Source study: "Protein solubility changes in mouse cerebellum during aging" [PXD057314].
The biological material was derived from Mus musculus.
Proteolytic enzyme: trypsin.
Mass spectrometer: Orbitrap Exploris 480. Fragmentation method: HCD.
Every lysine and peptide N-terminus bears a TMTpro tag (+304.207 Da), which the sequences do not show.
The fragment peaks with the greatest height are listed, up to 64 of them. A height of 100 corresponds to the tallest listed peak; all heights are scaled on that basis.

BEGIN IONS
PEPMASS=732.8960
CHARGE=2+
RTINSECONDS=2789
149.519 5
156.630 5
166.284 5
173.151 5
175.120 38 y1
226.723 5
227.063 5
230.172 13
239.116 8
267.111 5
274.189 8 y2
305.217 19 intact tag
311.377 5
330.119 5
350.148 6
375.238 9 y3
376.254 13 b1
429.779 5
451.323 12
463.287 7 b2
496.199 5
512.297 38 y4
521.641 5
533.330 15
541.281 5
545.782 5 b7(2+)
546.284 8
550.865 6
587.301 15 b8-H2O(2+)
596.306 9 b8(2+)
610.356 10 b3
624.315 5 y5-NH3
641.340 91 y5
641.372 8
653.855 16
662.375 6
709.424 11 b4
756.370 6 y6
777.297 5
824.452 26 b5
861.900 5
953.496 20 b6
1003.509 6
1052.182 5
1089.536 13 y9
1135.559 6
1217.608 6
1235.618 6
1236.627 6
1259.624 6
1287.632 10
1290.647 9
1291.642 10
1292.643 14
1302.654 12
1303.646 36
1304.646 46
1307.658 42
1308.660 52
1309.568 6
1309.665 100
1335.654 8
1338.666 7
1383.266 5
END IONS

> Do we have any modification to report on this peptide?
No, nothing to report.

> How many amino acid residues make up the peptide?
The peptide has 10 residues.

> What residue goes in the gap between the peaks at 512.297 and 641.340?
Peak-to-peak difference 129.043; matches glutamate (E), residue mass 129.043.

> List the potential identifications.
ASFVDEHTVR (prob. 99%)

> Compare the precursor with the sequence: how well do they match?
The expected m/z is 732.8919, making the error +5.5 ppm.

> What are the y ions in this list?
y1, y2, y3, y4, y5, y6 and y9.